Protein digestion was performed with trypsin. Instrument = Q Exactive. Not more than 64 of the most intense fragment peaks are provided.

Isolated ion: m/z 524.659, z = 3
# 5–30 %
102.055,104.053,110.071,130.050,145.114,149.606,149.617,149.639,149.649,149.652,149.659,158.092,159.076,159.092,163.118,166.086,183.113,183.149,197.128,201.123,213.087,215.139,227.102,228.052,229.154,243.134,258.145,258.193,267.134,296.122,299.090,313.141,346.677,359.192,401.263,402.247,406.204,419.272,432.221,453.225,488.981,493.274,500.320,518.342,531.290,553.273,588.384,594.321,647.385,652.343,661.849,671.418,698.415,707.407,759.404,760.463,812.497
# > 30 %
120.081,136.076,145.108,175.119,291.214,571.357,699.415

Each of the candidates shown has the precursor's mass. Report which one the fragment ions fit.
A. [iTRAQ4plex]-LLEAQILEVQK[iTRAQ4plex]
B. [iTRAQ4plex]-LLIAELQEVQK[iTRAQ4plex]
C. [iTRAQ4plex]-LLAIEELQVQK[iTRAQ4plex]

The answer is A. Matches (b and y ions) = 10 for A, 5 for B and 4 for C.

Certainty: confident
Peak annotations: imm(E) at 102.06; intact tag at 145.11; b(1) at 258.19; y(1) at 291.21; y(2)-H2O at 401.26; y(2)-NH3 at 402.25; y(2) at 419.27; b(3) at 500.32; y(3) at 518.34; b(4) at 571.36; y(4) at 647.39; a(5) at 671.42; b(5) at 699.42; y(5) at 760.46; b(6) at 812.50